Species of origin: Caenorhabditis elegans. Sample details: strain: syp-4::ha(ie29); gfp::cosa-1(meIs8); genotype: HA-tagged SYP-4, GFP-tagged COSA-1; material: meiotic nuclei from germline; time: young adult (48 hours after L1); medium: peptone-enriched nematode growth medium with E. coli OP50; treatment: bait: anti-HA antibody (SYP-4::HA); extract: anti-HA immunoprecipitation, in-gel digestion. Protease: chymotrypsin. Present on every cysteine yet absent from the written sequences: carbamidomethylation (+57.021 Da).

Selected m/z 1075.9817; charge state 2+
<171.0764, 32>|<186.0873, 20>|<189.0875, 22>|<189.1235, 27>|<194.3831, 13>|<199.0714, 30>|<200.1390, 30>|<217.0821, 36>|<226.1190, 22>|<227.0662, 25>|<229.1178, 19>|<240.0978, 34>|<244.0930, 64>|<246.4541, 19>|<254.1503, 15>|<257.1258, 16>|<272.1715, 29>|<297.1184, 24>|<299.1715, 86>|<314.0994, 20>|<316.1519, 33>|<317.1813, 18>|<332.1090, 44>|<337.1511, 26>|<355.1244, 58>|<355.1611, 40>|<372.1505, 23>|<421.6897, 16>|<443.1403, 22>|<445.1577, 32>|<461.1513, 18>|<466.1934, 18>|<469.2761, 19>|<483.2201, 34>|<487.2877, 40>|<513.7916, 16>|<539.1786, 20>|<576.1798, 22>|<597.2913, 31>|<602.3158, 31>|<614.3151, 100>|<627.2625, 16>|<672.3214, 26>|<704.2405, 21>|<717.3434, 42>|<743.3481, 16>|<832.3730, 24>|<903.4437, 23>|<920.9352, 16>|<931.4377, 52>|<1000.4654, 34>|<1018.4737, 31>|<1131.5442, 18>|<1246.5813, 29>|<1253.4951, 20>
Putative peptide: TSAKVDDDVSIDESEDQQGL
Confidence in the match: 99%
Also possible: none found
PTMs: none
Elemental formula: C86H139N23O41
Mass error: -0.5 ppm
Matched intensity: 43%
Source protein: Pre-mRNA-processing factor 19 (prp-19, Q10051)
Protein's organism: Caenorhabditis elegans
Precursor neutral mass: 2149.949 Da
Peptide ends: one end was not made by the enzyme
Order not shown by the fragments: T1-S2, A3-V5, E13-Q17, G19-L20
Interpreted peaks:
<171.0764, 32> (b2-H2O+)|<186.0873, 20> (?)|<189.0875, 22> (b2+)|<189.1235, 27> (y2+)|<194.3831, 13> (?)|<199.0714, 30> (?)|<200.1390, 30> (?)|<217.0821, 36> (?)|<226.1190, 22> (?)|<227.0662, 25> (?)|<229.1178, 19> (?)|<240.0978, 34> (?)|<244.0930, 64> (?)|<246.4541, 19> (?)|<254.1503, 15> (?)|<257.1258, 16> (?)|<272.1715, 29> (?)|<297.1184, 24> (?)|<299.1715, 86> (y3-H2O+)|<314.0994, 20> (internal DES-H2O)|<316.1519, 33> (internal SID)|<317.1813, 18> (y3+)|<332.1090, 44> (internal DES)|<337.1511, 26> (?)|<355.1244, 58> (?)|<355.1611, 40> (?)|<372.1505, 23> (internal DQQ)|<421.6897, 16> (?)|<443.1403, 22> (?)|<445.1577, 32> (internal VDDD)|<461.1513, 18> (internal DESE)|<466.1934, 18> (?)|<469.2761, 19> (b5-H2O+)|<483.2201, 34> (?)|<487.2877, 40> (b5+)|<513.7916, 16> (?)|<539.1786, 20> (?)|<576.1798, 22> (?)|<597.2913, 31> (?)|<602.3158, 31> (b6+)|<614.3151, 100> (?)|<627.2625, 16> (?)|<672.3214, 26> (?)|<704.2405, 21> (?)|<717.3434, 42> (b7+)|<743.3481, 16> (?)|<832.3730, 24> (b8+)|<903.4437, 23> (a9+)|<920.9352, 16> (?)|<931.4377, 52> (b9+)|<1000.4654, 34> (b10-H2O+)|<1018.4737, 31> (b10+)|<1131.5442, 18> (b11+)|<1246.5813, 29> (b12+)|<1253.4951, 20> (?)